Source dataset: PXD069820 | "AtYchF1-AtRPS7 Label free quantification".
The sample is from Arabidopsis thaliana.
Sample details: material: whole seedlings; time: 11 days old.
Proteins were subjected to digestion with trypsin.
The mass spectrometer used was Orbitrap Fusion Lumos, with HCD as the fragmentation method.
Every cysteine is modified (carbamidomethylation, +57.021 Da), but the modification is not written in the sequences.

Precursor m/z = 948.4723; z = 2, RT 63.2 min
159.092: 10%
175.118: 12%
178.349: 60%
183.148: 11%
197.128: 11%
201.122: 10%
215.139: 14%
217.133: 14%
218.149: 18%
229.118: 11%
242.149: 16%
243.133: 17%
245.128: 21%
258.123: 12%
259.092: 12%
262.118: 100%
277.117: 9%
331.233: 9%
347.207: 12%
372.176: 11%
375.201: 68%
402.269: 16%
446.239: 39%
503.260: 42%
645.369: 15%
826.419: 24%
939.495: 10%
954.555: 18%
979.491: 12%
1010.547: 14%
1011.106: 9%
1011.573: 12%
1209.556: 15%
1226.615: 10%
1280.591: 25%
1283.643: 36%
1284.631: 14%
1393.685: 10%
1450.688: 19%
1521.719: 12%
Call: (+43.01)-AFIAGIADDNGYGWAIAK
Match confidence: good
Runners-up: nothing close
Mods: carbamylation on the N-terminus
Monoisotopic mass: 1894.9214 Da
Observed mass: 1894.930 Da
Order not shown by the fragments: A1-F2, N10-Y12, G13-W14, A17-K18
What each peak is:
159.092: 10% immonium W
175.118: 12% unassigned
178.349: 60% unassigned
183.148: 11% unassigned
197.128: 11% unassigned
201.122: 10% y2-17
215.139: 14% unassigned
217.133: 14% unassigned
218.149: 18% y2
229.118: 11% unassigned
242.149: 16% internal-IAG
243.133: 17% unassigned
245.128: 21% unassigned
258.123: 12% internal-WA
259.092: 12% unassigned
262.118: 100% b2
277.117: 9% unassigned
331.233: 9% y3
347.207: 12% a3
372.176: 11% unassigned
375.201: 68% b3
402.269: 16% y4
446.239: 39% b4
503.260: 42% b5
645.369: 15% y6
826.419: 24% unassigned
939.495: 10% unassigned
954.555: 18% unassigned
979.491: 12% y9
1010.547: 14% unassigned
1011.106: 9% unassigned
1011.573: 12% unassigned
1209.556: 15% y11
1226.615: 10% unassigned
1280.591: 25% y12
1283.643: 36% unassigned
1284.631: 14% unassigned
1393.685: 10% unassigned
1450.688: 19% y14
1521.719: 12% y15